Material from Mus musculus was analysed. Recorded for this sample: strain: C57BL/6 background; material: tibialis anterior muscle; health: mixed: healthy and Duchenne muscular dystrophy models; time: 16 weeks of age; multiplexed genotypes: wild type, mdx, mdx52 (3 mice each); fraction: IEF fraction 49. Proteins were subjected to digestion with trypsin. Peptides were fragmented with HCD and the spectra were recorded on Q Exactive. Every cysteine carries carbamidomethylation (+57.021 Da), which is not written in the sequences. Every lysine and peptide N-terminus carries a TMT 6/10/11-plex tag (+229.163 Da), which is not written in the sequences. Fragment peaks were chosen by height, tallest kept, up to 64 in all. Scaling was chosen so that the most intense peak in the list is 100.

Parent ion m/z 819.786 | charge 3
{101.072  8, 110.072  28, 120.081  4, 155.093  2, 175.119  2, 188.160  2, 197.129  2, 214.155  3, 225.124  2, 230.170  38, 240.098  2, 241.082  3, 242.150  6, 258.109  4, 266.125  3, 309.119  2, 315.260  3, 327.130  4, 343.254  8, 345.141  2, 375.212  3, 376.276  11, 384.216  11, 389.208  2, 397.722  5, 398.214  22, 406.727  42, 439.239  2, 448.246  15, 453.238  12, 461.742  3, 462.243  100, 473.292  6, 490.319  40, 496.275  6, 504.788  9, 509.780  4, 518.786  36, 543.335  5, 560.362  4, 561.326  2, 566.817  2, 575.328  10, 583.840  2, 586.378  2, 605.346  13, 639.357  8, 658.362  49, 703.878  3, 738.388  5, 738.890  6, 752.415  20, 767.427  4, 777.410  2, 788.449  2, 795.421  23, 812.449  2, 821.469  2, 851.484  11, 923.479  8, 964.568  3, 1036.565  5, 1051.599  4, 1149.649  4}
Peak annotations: y1 +K 376.28, y2 +N 490.32, y3 +D 605.35, y4 +F 752.42, y5 +V 851.48, y6 +L 964.57, y7 +S 1051.60, b1 +L 343.25, b3 +E[Methyl]G 543.34, b4 +D 658.36, b5 +H 795.42, b5^2 398.21, b6 +Q 923.48, b6^2 462.24, b7 +L 1036.57, b7^2 518.79, b8 +L 1149.65, b8^2 575.33, b9^2 +Q 639.36, b10^2 +E 703.88, y2-17 473.29, b5-18 777.41, b5-18^2 389.21, b6-18^2 453.24, b7-18^2 509.78, b8-17^2 566.82, b11-18^2 738.39, a1 315.26, a5 767.43, int. QL-28 214.16, int. QE-18 240.10, int. QL 242.15, int. QE 258.11, int. HQ 266.13, int. QES-18 327.13, int. QES 345.14, Imm-Q 101.07, Imm-H 110.07, Imm-F 120.08, whole tag 230.17, b11-18^2 M+1 738.89
Best hit: LE[Methyl]GDHQLLQESLVFDNK, probability 85%
Modifications: methylation on E2
Chemical formula: C104[13C]8H179N25[15N]2O34
Theoretical neutral mass: 2456.3317 Da
Backbone bonds with an ion: 15 of 16
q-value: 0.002
From protein: Alpha-actinin-3 (Actn3, O88990)
Observed mass: 2456.336 Da
Order taken from the database: E2-G3